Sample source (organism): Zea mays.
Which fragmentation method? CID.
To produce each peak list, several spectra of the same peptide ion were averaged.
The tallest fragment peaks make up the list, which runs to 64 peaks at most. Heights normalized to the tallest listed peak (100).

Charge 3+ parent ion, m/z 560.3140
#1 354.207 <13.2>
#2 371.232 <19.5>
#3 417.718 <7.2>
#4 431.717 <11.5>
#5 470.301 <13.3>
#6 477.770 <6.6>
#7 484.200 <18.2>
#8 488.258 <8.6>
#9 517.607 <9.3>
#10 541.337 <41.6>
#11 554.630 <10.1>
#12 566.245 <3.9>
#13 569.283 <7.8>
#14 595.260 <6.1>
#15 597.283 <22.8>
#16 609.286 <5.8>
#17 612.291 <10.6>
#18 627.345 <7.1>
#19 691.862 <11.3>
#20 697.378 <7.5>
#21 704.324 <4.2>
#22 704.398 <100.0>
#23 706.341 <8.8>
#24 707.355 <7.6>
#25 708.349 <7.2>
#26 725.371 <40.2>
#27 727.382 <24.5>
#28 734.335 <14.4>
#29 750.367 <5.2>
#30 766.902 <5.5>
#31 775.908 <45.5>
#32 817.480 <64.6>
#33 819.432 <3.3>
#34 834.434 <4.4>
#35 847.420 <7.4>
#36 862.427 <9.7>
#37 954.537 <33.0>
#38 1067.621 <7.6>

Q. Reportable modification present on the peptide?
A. No.

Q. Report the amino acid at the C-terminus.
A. R = arginine.

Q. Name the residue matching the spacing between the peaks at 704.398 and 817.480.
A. Peak-to-peak difference 113.082; matches leucine or isoleucine (L/I), residue mass 113.084.

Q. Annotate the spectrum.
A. 354.207 -> y3-NH3 | 371.232 -> y3 | 431.717 -> b8 2+ | 470.301 -> y4 | 477.770 -> y8 2+ | 484.200 -> int(PAEGE) | 488.258 -> b9 2+ | 517.607 -> y14 3+ | 541.337 -> y5 | 554.630 -> precursor-NH3 3+ | 595.260 -> b6-NH3 | 597.283 -> int(PAEGEL) | 612.291 -> b6 | 627.345 -> y11 2+ | 691.862 -> y12 2+ | 697.378 -> a7 | 704.398 -> y6 | 707.355 -> b7-H2O | 708.349 -> b7-NH3 | 725.371 -> b7 | 727.382 -> y13 2+ | 766.902 -> y14-H2O 2+ | 775.908 -> y14 2+ | 817.480 -> y7 | 834.434 -> a8 | 862.427 -> b8 | 954.537 -> y8 | 1067.621 -> y9

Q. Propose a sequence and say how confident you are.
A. KPAEGELHLYAVPVR
Reliability: confident
Next best: none close